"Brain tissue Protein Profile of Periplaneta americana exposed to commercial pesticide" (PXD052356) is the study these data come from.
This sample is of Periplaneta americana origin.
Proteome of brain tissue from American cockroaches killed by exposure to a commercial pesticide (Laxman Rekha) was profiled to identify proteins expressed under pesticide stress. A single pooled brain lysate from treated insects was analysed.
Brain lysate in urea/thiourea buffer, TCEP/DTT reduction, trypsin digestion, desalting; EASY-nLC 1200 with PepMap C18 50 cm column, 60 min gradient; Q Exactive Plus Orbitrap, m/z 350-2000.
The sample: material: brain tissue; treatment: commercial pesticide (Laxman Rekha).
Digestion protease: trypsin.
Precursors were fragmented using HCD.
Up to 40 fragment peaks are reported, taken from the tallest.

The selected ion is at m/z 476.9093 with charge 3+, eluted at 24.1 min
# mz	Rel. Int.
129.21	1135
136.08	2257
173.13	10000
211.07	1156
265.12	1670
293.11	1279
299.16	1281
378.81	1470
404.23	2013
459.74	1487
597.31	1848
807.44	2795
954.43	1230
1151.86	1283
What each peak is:
y5: 597.31
y5(2+): 299.16
y7 +PL: 807.44
y7(2+): 404.23
y8-18(2+): 459.74
a2: 173.13
Y immonium: 136.08
Rank 1: SIYEEPLHAVDR
How sure: tentative, 60%
Could also be: another sequence or form [tentative, 40%]
Neutral mass: 1427.706 Da